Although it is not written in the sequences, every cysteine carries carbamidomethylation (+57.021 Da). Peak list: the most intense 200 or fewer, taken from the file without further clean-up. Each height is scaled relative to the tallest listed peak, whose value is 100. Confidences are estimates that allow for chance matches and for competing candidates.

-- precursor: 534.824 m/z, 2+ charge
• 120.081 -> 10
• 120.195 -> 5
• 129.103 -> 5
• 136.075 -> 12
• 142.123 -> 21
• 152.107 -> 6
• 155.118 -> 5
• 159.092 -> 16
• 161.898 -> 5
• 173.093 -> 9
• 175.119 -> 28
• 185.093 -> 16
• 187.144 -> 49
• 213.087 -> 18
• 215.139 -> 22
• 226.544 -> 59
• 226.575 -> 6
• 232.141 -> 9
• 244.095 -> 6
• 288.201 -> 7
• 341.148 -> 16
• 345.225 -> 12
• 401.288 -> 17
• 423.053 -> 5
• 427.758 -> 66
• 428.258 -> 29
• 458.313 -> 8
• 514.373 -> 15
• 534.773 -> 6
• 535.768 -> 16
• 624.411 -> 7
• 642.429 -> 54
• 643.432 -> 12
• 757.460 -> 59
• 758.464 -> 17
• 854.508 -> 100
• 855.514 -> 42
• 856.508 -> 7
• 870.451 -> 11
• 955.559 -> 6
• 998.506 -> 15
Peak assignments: y1+ +R = 175.12; y2+ +L = 288.20; y3+ +L = 401.29; y4+ +I = 514.37; y5+ +Q = 642.43; y6+ +D = 757.46; y7+ +P = 854.51; y7++ = 427.76; y8+ +T = 955.56; b2+ +LT = 215.14; a2+ = 187.14; PD-CO internal = 185.09; PD internal = 213.09; DQ internal = 244.10; PDQ internal = 341.15; y7++ 13C = 428.26; y5+ 13C = 643.43; y6+ 13C = 758.46; y7+ 13C = 855.51
Match: LTPDQILLR
Confidence in the match: almost certain
Mods: none
Explained intensity: 70%
Cleavages seen: 8 of 8
Neutral mass: 1067.633 Da

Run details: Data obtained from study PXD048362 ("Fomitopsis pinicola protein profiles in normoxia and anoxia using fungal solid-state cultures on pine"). Sample origin: Fomitopsis pinicola. Enzymatic digestion was performed using trypsin. Instrument for these spectra: Orbitrap Exploris 480.